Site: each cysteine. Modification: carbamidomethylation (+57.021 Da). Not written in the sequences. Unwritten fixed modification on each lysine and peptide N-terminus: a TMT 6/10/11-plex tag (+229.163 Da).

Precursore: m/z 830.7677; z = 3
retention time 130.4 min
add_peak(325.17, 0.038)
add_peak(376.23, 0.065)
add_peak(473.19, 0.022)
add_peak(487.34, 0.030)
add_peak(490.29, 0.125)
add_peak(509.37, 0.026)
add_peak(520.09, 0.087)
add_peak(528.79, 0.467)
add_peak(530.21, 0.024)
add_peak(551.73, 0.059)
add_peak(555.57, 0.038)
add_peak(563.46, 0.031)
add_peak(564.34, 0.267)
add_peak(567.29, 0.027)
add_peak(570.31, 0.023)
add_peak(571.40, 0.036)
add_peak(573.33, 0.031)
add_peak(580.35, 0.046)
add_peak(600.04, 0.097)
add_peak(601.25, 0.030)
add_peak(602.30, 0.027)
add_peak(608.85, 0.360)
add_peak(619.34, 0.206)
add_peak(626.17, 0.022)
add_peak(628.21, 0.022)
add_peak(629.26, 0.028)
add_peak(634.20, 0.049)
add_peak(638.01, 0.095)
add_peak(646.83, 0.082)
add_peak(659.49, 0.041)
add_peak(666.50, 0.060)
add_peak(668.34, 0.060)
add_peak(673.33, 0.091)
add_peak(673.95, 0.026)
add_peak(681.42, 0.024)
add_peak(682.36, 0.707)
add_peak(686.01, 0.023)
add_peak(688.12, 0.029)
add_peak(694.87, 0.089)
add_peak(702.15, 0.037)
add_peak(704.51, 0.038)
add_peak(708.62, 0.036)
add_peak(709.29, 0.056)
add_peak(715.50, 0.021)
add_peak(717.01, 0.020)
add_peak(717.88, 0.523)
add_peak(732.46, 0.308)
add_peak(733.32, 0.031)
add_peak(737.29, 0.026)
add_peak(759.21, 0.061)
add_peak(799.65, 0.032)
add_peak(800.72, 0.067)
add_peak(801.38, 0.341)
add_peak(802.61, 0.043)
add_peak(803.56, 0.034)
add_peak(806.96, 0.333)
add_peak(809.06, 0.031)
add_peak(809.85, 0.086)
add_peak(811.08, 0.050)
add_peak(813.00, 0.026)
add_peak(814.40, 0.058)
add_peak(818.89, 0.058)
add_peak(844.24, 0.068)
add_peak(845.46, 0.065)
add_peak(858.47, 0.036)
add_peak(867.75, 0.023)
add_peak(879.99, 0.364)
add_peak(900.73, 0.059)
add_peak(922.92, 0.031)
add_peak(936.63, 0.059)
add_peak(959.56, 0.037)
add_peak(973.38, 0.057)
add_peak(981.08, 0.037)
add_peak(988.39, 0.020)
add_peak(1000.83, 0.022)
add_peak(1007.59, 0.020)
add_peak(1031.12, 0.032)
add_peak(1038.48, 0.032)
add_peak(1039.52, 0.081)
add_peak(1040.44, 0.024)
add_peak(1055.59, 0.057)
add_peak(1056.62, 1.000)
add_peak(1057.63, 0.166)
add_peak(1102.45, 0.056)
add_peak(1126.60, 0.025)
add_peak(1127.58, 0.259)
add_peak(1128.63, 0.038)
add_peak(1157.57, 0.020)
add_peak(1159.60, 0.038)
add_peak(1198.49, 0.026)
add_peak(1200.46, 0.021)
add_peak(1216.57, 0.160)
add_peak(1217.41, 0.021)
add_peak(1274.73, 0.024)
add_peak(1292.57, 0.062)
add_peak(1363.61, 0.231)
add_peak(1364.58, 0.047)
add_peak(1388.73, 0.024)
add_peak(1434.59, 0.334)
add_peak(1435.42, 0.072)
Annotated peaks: y5 487.34, y8 858.47, y10 1056.62, y10++ 528.79, y11 1127.58, y11++ 564.34, y12 1198.49, y12++ 600.04, b10 1292.57, b10++ 646.83, b11 1363.61, b11++ 682.36, b12 1434.59, b12++ 717.88, y10-NH3 1039.52, b11-H2O++ 673.33, y10-NH3 M+1 1040.44, y11 M+1 1128.63, b11 M+1 1364.58, b12 M+1 1435.42
Assignment: FPGEALT(+79.97)GLPAATPEELALGAR
Certainty: 50%
Could also be: FPGEALT(+79.97)GLPAAPTEELALGAR 30%
Precursor neutral mass: 2489.281 Da

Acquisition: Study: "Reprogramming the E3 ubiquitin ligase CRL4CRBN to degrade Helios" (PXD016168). The sample originates from Homo sapiens. Sample details: run type: fraction series; strain: Jurkat; material: cells; health: T-cell acute lymphoblastic leukemia cell line; time: 4 hours; tmt channels: vehicle (DMSO) x3, ALV1 1 µM, ALV2 1 µM; fraction: 5. Digestion was done with trypsin. Which instrument and fragmentation? Orbitrap Fusion Lumos and CID. Fragment masses are of low resolution, good to about 0.5 m/z.